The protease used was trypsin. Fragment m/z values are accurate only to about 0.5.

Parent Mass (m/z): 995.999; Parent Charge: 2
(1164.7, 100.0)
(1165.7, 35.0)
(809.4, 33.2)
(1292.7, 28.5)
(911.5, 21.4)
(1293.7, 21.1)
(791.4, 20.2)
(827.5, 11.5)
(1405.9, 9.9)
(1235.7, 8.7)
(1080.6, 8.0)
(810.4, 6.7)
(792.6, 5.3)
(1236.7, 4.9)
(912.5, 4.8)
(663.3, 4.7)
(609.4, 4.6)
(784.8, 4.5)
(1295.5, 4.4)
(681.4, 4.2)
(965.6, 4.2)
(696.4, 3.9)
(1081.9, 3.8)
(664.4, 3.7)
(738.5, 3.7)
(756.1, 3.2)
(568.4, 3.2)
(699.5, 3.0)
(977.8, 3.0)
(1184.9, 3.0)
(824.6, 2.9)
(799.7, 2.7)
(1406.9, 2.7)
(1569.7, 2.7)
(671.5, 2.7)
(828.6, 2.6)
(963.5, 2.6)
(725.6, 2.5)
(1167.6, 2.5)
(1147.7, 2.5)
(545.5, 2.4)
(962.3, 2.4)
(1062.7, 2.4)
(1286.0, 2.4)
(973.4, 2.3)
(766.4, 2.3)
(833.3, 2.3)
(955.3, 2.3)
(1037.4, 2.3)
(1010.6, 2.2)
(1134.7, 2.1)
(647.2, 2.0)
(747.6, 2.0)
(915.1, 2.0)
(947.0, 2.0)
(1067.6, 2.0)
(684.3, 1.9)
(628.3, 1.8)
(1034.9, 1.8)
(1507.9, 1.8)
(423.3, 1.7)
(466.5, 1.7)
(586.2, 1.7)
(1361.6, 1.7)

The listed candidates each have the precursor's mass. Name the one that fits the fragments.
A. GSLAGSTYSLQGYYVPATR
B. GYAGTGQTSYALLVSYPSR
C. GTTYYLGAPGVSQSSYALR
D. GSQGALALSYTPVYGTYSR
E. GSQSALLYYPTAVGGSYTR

Answer C: GTTYYLGAPGVSQSSYALR.

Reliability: 99%
Peak assignments:
- b_4, 423.3
- b_5-H2O, 568.4
- y_5, 609.4
- a_6, 671.5
- b_6-H2O, 681.4
- y_6, 696.4
- b_6, 699.5
- b_7-H2O, 738.5
- b_8-H2O, 809.4
- y_7, 824.6
- b_8, 827.5
- b_8 13C, 828.6
- y_8, 911.5
- y_8 13C, 912.5
- b_10-H2O, 963.5
- y_9, 1010.6
- b_11-H2O, 1062.7
- b_11, 1080.6
- y_11-NH3, 1147.7
- y_11, 1164.7
- y_11 13C, 1165.7
- b_12, 1167.6
- y_12, 1235.7
- y_12 13C, 1236.7
- y_13, 1292.7
- y_13 13C, 1293.7
- y_14, 1405.9
- y_14 13C, 1406.9